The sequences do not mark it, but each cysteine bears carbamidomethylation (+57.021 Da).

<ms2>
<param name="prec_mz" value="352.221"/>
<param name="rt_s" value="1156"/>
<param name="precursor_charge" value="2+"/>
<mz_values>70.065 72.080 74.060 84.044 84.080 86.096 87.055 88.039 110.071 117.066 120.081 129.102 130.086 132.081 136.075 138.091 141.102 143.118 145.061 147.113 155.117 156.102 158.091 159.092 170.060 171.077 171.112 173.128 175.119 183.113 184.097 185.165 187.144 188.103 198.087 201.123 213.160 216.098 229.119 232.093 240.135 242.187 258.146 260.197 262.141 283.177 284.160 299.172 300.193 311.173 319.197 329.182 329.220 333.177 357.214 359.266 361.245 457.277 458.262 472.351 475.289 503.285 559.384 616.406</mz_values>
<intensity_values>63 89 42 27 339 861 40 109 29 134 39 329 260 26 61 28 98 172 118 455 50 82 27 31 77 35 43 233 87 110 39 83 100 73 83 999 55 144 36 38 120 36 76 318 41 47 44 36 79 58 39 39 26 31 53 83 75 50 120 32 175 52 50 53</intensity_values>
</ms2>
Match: SGSLVIK - secure, 99%
Molecular formula: C31H58N8O10
Intensity explained: 47%
Cleavages seen: 6 of 6
Species: Toxoplasma gondii
Order not fixed by the main ion series: none
Peaks accounted for: {"y1": 147.11, "y2": 260.20, "y3": 359.27, "y4": 472.35, "y5": 559.38, "y6": 616.41, "b2": 145.06, "b3": 232.09, "y1-18": 129.10, "y1-17": 130.09, "y2-18": 242.19, "y6-17^2+": 300.19, "a2": 117.07, "internal GSL-18": 240.14, "internal GSL": 258.15, "internal GSLV": 357.21, "imm V": 72.08, "imm K-17": 84.08, "imm L/I": 86.10}

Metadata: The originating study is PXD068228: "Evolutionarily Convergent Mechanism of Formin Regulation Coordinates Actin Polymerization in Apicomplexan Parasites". Species sampled: Toxoplasma gondii ME49. Sample conditions: strain: ME49; extract: in-gel tryptic digest. The digest was prepared with trypsin. Mass spectrometer: Orbitrap Eclipse.